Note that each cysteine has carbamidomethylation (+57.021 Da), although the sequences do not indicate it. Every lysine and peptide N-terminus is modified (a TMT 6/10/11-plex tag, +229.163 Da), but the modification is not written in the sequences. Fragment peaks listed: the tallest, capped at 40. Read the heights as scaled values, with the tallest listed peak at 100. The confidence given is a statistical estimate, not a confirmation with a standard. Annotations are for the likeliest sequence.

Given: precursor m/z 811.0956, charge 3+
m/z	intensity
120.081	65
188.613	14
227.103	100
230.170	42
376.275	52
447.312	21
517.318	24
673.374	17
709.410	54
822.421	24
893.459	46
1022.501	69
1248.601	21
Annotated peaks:
376.28 y1
447.31 y2
709.41 y4
517.32 b3
822.42 b6
893.46 b7
1022.50 b8
1248.60 b10
673.37 b5-H2O
227.10 internal EP
120.08 F immonium
230.17 cleaved tag
Leading candidate: SLSSSMAEPEFLLTDFAK, fairly high
Mods: only the fixed ones | Formula: C104[13C]8H177N21[15N]2O34S | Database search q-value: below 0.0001 | From protein: E1 ubiquitin-activating enzyme (uba1, A0A8M2B975) | Position in protein: 305-322 | Taxon: Danio rerio | Neutral mass: 2430.265 Da | Order taken from the database: S1-S3, S4-M6, P9-E10, F11-T14, D15-F16

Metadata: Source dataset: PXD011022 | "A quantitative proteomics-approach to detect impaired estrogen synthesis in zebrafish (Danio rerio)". The material is from Danio rerio. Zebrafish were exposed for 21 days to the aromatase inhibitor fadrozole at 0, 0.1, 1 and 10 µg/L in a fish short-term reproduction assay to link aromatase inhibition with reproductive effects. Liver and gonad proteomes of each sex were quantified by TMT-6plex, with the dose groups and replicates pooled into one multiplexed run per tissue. Experimental condition: material: testis; time: 21 days exposure. Proteins were digested with trypsin. Instrument: Q Exactive.